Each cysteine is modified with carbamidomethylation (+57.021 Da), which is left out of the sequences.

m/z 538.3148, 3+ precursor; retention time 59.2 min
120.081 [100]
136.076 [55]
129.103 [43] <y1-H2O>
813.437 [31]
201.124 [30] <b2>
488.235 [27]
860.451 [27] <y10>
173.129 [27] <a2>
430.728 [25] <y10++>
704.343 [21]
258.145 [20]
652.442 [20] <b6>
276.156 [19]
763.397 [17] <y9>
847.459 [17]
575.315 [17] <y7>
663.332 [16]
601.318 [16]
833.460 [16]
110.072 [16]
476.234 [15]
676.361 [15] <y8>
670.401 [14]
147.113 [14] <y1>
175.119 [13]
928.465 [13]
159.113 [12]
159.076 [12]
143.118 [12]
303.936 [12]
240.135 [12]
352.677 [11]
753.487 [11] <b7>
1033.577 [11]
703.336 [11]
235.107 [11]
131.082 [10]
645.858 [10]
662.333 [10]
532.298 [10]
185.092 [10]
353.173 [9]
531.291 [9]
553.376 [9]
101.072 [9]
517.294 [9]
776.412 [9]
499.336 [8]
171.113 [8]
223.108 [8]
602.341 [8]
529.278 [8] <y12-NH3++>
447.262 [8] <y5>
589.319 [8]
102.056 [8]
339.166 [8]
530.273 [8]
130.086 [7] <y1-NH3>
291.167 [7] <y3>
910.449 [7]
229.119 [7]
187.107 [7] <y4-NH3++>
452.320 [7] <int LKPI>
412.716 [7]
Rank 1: SLKPILTPSTGAGVGSK
Certainty: 0.99
Alternative assignments: n/a
PTMs: none
Chemical formula: C71H125N19O23
Error: +1.9 ppm
Matched intensity: 29%
Bonds covered: 9 of 16
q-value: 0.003
From protein: Collagen alpha-3(VI) chain (Col6a3, E9PWQ3)
Position in protein: 1212-1228
Taxon: Mus musculus
Precursor neutral mass: 1611.923 Da

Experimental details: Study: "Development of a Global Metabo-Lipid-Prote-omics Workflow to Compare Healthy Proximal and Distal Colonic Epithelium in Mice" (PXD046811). The sample analysed here came from Mus musculus. The sample: genotype: wild type; health: healthy. Proteolytic enzyme: trypsin. Tandem mass spectra were obtained on Q Exactive HF-X by means of HCD fragmentation.